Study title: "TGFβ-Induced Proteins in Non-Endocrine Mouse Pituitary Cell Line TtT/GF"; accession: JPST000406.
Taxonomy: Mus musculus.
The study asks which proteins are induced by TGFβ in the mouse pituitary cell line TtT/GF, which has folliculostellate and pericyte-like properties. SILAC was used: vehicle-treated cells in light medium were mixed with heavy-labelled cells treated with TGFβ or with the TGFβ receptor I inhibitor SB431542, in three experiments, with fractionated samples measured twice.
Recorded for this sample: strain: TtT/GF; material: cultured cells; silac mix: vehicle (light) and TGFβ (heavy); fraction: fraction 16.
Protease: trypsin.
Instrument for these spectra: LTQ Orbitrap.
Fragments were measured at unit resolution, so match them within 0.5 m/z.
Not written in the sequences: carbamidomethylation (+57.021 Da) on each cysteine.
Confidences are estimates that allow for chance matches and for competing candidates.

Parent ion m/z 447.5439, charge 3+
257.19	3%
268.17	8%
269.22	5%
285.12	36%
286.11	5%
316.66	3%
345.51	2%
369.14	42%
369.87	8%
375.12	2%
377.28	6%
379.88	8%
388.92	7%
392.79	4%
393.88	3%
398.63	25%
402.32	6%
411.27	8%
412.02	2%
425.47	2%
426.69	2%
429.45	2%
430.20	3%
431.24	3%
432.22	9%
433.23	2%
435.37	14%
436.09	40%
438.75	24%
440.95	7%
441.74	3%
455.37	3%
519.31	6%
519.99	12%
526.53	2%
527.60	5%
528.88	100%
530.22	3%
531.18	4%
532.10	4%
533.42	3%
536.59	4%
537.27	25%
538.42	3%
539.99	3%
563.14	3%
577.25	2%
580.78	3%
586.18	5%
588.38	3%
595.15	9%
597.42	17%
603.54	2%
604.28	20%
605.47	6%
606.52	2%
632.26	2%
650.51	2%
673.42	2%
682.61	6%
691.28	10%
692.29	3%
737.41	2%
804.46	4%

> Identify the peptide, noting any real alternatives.
FHFGDSLCSHK[Label:13C(6)]
Chance of being right: 99%

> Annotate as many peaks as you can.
{"257.19": "a2", "285.12": "b2", "369.14": "y6 2+", "377.28": "y3", "398.63": "y10 3+", "426.69": "y7 2+", "432.22": "b3", "433.23": "b3 13C", "519.99": "y9-H2O 2+", "528.88": "y9 2+", "537.27": "y4", "538.42": "y4 13C", "595.15": "b10 2+", "597.42": "y10 2+", "604.28": "b5", "605.47": "b5 13C", "691.28": "b6", "692.29": "b6 13C", "737.41": "y6", "804.46": "b7"}